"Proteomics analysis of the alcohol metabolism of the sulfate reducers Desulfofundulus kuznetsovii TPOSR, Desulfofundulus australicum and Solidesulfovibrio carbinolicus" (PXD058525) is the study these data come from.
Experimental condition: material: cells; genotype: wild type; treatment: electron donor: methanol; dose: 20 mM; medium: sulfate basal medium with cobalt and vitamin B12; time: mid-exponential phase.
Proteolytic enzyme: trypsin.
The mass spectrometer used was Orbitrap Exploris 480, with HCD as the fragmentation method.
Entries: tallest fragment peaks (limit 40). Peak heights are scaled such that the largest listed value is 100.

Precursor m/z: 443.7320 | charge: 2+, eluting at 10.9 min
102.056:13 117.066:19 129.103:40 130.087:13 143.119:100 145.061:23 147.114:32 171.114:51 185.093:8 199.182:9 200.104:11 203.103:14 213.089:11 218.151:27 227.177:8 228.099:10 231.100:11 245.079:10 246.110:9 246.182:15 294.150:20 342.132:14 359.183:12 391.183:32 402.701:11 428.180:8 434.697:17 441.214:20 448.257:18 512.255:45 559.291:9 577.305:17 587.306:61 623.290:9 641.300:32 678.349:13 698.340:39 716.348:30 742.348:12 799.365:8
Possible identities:
1) AVEPDEVK (prob. 98%)
Modified residues: none
Error: +5.7 ppm
Bond coverage: 4 of 7
Protein match: Phosphoenolpyruvate synthase (C3Y92_12885, A0A4P6HLI7)
Observed mass: 885.449 Da
Annotated peaks: 102.06 imm. E | 129.10 y1-H2O | 130.09 y1-NH3 | 143.12 a2 | 147.11 y1 | 171.11 b2 | 246.18 y2 | 342.13 int(EPD) | 587.31 y5 | 698.34 y6-H2O | 716.35 y6
Further peaks fit a co-eluting peptide: SGTEAFM[Oxidation]K (2+), giving 145.06 b2 | 246.11 b3 | 294.15 y2 | 512.26 y4 | 641.30 y5 | 742.35 y6 | 799.37 y7